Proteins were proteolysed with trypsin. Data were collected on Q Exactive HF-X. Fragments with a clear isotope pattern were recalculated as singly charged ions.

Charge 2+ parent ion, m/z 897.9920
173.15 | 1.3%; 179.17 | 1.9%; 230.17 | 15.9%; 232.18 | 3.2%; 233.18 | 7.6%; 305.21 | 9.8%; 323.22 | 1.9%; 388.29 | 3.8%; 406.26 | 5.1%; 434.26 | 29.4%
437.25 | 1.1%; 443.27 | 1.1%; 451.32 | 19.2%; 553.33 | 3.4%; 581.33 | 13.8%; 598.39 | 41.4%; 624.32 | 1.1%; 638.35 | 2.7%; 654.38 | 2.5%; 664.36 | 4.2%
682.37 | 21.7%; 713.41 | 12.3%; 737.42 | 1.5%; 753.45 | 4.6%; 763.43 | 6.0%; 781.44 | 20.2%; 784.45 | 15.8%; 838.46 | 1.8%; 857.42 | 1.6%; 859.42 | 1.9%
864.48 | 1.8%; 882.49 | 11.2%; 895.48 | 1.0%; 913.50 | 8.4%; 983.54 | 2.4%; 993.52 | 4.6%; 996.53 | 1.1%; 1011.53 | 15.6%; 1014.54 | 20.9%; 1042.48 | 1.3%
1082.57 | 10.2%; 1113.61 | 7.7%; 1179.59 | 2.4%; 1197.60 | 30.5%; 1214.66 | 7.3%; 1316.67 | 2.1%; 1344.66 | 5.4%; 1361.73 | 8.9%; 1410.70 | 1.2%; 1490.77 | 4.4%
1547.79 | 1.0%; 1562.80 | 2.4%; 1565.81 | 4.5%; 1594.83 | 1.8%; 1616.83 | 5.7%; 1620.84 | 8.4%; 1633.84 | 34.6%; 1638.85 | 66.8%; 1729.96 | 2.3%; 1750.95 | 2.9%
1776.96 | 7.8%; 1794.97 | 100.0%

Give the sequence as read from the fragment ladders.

The 2+ precursor at m/z 897.9920 corresponds to a neutral mass of 1793.969 Da.

y series, C-terminal residue first, counted from water plus a proton (19.018):
y1 451.32: +432.30 = K(+304.21)
y2 598.39: +147.07 = F
y3 713.41: +115.02 = D
y4 784.45: +71.04 = A
y5 913.50: +129.05 = E
y6 1014.54: +101.04 = T
y7 1113.61: +99.07 = V
y8 1214.66: +101.05 = T
y9 1361.73: +147.07 = F
Final y -> MH+: 433.25 = E with the terminal +304.21

b ions in order from the N-terminus, measured from a proton (1.007):
b1 434.26: +433.25 = E with the terminal +304.21
b2 581.33: +147.07 = F
b3 682.37: +101.04 = T
b4 781.44: +99.07 = V
b5 882.49: +101.05 = T
b6 1011.53: +129.04 = E
b7 1082.57: +71.04 = A
b8 1197.60: +115.03 = D
b9 1344.66: +147.06 = F
Gap from the last b ion to MH+ - H2O: 432.31 = K(+304.21)

With a calculated mass of 1793.970 Da, (+304.21)-EFTVTEADFK(+304.21) is the matched peptide.

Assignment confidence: high
Annotated peaks:
1794.97  prec
598.39  y2
1197.60  b8
434.26  b1
682.37  b3
1014.54  y6
781.44  b4
451.32  y1
784.45  y4
1011.53  b6
581.33  b2
713.41  y3
882.49  b5
1082.57  b7
305.21  cleaved tag
1361.73  y9
913.50  y5
1113.61  y7
1214.66  y8
763.43  b4-H2O
1344.66  b9
406.26  a1
993.52  b6-H2O
753.45  a4
664.36  b3-H2O
553.33  a2
654.38  a3
983.54  a6
1179.59  b8-H2O
1316.67  a9
864.48  b5-H2O
996.53  y6-H2O
895.48  y5-H2O